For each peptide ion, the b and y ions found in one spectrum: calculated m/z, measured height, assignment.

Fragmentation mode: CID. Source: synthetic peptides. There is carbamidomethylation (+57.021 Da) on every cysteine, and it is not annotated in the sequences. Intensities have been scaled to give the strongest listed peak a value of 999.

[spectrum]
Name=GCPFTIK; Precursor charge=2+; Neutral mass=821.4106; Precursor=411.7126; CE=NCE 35
Product m/z	Relative	Ion
147.113	3	y1
218.059	369	b2
260.197	2	y2
303.186	11	y5(2+)
315.112	1	b3
361.245	5	y3
383.202	9	y6(2+)
462.181	2	b4
508.313	4	y4
563.228	2	b5
605.366	999	y5
676.312	7	b6

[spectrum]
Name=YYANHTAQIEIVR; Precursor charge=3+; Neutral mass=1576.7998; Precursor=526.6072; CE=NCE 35
Product m/z	Relative	Ion
175.119	14	y1
194.139	1	y3(2+)
258.661	3	y4(2+)
274.187	21	y2
315.203	31	y5(2+)
325.140	3	b5(2+)
327.134	92	b2
375.664	9	b6(2+)
379.232	26	y6(2+)
387.271	79	y3
398.171	19	b3
411.182	25	b7(2+)
465.274	7	y8(2+)
475.212	100	b8(2+)
512.214	9	b4
516.314	196	y4
533.804	15	y9(2+)
590.825	62	y10(2+)
596.275	59	b10(2+)
626.344	999	y11(2+)
629.398	142	y5
649.273	12	b5
652.817	11	b11(2+)
702.351	5	b12(2+)
707.875	188	y12(2+)
750.321	7	b6
757.457	37	y6
821.358	140	b7
828.494	17	y7
929.541	11	y8
949.416	41	b8
1062.500	7	b9
1191.543	2	b10

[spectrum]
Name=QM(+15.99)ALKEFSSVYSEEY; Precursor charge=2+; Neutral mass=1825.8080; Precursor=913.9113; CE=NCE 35
Product m/z	Relative	Ion
276.101	24	b2
311.124	89	y2
347.138	57	b3
440.166	107	y3
460.222	87	b4
476.234	11	b8(2+)
527.198	288	y4
569.284	95	b10(2+)
588.317	64	b5
650.816	121	b11(2+)
684.304	97	y11(2+)
690.262	925	y5
694.332	94	b12(2+)
717.360	152	b6
740.846	87	y12(2+)
758.853	304	b13(2+)
776.364	86	y13(2+)
789.330	274	y6
823.374	999	b14(2+)
849.882	531	y14(2+)
864.428	345	b7
876.362	212	y7
951.460	155	b8
963.394	225	y8
1038.492	125	b9
1110.463	139	y9
1137.561	719	b10
1239.505	94	y10
1300.624	559	b11
1367.600	149	y11
1387.656	131	b12
1516.699	124	b13
1551.721	114	y13
1645.741	4	b14
1698.757	11	y14

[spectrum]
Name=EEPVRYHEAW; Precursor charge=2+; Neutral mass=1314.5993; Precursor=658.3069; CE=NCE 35
Product m/z	Relative	Ion
205.097	50	y1
259.092	25	b2
276.134	73	y2
306.161	2	b5(2+)
353.153	6	y5(2+)
356.145	15	b3
405.177	41	y3
431.204	7	y6(2+)
455.214	4	b4
456.222	31	b7(2+)
520.743	420	b8(2+)
529.264	958	y8(2+)
542.236	92	y4
556.262	999	b9(2+)
593.786	65	y9(2+)
611.315	54	b5
705.299	55	y5
774.378	53	b6
861.400	49	y6
911.437	162	b7
960.469	6	y7
1040.480	133	b8
1057.521	191	y8
1111.517	39	b9
1186.564	2	y9

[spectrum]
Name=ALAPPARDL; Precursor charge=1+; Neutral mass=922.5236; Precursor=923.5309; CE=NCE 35
Product m/z	Relative	Ion
353.218	19	b4
403.230	20	y3
450.271	18	b5
474.267	2	y4
521.308	107	b6
571.320	81	y5
668.373	875	y6
677.409	403	b7
739.410	193	y7
792.436	999	b8
852.494	49	y8

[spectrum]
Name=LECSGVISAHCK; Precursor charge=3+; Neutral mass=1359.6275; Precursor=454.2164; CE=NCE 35
Product m/z	Relative	Ion
147.113	12	y1
222.605	9	y3(2+)
243.134	174	b2
258.123	13	y4(2+)
301.639	51	y5(2+)
307.143	44	y2
358.181	62	y6(2+)
403.165	35	b3
407.716	19	y7(2+)
436.226	135	y8(2+)
444.202	44	y3
479.742	120	y9(2+)
490.197	19	b4
515.240	55	y4
527.753	38	b10(2+)
547.218	19	b5
559.758	999	y10(2+)
602.271	146	y5
607.768	37	b11(2+)
624.279	424	y11(2+)
646.286	93	b6
715.356	50	y6
759.371	26	b7
814.424	5	y7
846.403	1	b8
871.445	15	y8
917.440	2	b9
958.477	3	y9
1118.508	1	y10

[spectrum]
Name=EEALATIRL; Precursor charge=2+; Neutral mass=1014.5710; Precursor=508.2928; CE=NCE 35
Product m/z	Relative	Ion
259.092	51	b2
287.190	2	y5(2+)
288.203	262	y2
330.130	66	b3
343.732	25	y6(2+)
379.250	50	y7(2+)
401.287	296	y3
442.745	412	b8(2+)
443.214	179	b4
502.335	684	y4
514.251	8	b5
573.372	999	y5
615.298	23	b6
686.456	118	y6
728.383	12	b7
757.493	151	y7
884.484	32	b8
886.536	6	y8

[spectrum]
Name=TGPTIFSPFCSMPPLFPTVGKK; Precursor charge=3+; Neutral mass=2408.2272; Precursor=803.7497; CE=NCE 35
Product m/z	Relative	Ion
256.129	1	b3
266.676	1	y5(2+)
275.208	1	y2
315.203	2	y6(2+)
332.229	3	y3
357.177	6	b4
388.737	5	y7(2+)
431.298	3	y4
445.279	2	y8(2+)
470.261	47	b5
493.805	8	y9(2+)
532.345	2	y5
542.332	209	y10(2+)
607.852	8	y11(2+)
617.329	35	b6
629.398	22	y6
651.368	4	y12(2+)
704.361	9	b7
731.383	9	y13(2+)
776.466	24	y7
853.444	81	y15(2+)
889.551	3	y8
896.960	180	y16(2+)
948.483	7	b9
970.494	999	y17(2+)
986.603	24	y9
1027.036	110	y18(2+)
1077.560	40	y19(2+)
1083.656	109	y10
1108.513	3	b10
1126.086	36	y20(2+)
1154.597	4	y21(2+)
1195.545	10	b11
1214.697	2	y11
1301.729	3	y12
1326.586	29	b12
1461.759	2	y13
1520.691	1	b14
1608.828	1	y14
1633.775	1	b15
1705.880	1	y15
1780.844	1	b16

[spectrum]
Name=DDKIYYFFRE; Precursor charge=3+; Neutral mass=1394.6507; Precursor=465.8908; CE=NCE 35
Product m/z	Relative	Ion
148.060	60	y1
180.082	1	b3(2+)
226.119	52	y3(2+)
231.061	45	b2
299.653	570	y4(2+)
304.162	181	y2
318.155	57	b5(2+)
359.156	23	b3
381.184	319	y5(2+)
399.687	393	b6(2+)
451.230	999	y3
472.240	55	b4
473.221	100	b7(2+)
519.258	16	y7(2+)
546.755	17	b8(2+)
583.306	208	y8(2+)
598.298	814	y4
624.806	131	b9(2+)
635.304	390	b5
640.819	12	y9(2+)
761.362	96	y5
798.367	400	b6
924.425	1	y6
945.435	19	b7

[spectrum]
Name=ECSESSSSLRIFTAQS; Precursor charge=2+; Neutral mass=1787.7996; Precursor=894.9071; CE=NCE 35
Product m/z	Relative	Ion
290.081	13	b2
305.146	30	y3
377.113	25	b3
406.193	134	y4
468.269	20	y8(2+)
506.155	42	b4
553.262	129	y5
555.301	10	y10(2+)
562.238	59	b10(2+)
593.187	37	b5
618.780	18	b11(2+)
642.333	54	y12(2+)
666.346	112	y6
680.219	48	b6
692.314	105	b12(2+)
706.854	11	y13(2+)
750.370	95	y14(2+)
767.251	52	b7
778.357	278	b14(2+)
822.447	304	y7
830.386	177	y15(2+)
842.386	999	b15(2+)
854.283	96	b8
935.531	68	y8
967.367	54	b9
1022.563	121	y9
1109.595	132	y10
1123.468	244	b10
1196.627	138	y11
1236.552	248	b11
1283.659	124	y12
1383.621	367	b12
1412.702	28	y13
1484.669	241	b13
1499.734	73	y14
1555.706	257	b14

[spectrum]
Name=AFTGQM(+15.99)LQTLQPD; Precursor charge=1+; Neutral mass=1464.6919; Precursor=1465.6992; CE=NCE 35
Product m/z	Relative	Ion
505.241	5	b5
652.276	7	b6
701.346	20	y6
765.360	21	b7
814.430	9	y7
893.419	85	b8
961.466	28	y8
994.466	72	b9
1089.525	311	y9
1107.550	339	b10
1146.546	7	y10
1235.609	999	b11
1247.594	6	y11
1332.662	27	b12

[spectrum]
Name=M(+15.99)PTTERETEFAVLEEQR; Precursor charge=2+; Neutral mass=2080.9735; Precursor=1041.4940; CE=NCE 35
Product m/z	Relative	Ion
303.178	125	y2
432.220	180	y3
447.191	44	b4
496.264	53	y8(2+)
546.237	17	b9(2+)
560.785	117	y9(2+)
561.263	16	y4
576.233	157	b5
611.309	170	y10(2+)
655.290	97	b11(2+)
674.347	253	y5
675.830	92	y11(2+)
732.334	60	b6
753.881	768	y12(2+)
761.366	56	b13(2+)
773.415	148	y6
825.888	68	b14(2+)
844.452	199	y7
861.377	54	b7
890.409	74	b15(2+)
919.450	999	y15(2+)
962.425	177	b8
991.521	452	y8
1091.467	247	b9
1120.563	97	y9
1221.611	218	y10
1238.536	83	b10
1309.573	18	b11
1350.654	155	y11
1408.641	23	b12
1506.755	46	y12
1521.725	95	b13
1650.768	176	b14
1779.811	252	b15
1837.893	41	y15
1907.869	76	b16

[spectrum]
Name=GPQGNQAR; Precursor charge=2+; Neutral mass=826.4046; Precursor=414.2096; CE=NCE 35
Product m/z	Relative	Ion
155.081	19	b2
175.119	82	y1
246.156	45	y2
273.143	23	y5(2+)
283.140	12	b3
337.172	999	y6(2+)
340.162	95	b4
374.215	25	y3
385.699	156	y7(2+)
454.204	14	b5
545.279	128	y5
673.338	79	y6

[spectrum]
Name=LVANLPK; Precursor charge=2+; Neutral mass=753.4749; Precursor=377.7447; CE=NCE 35
Product m/z	Relative	Ion
147.113	10	y1
213.160	330	b2
236.150	1	y4(2+)
244.166	38	y2
271.668	1	y5(2+)
284.197	10	b3
321.203	6	y6(2+)
357.250	7	y3
398.240	3	b4
471.293	22	y4
511.324	27	b5
542.330	999	y5
608.377	3	b6
641.398	60	y6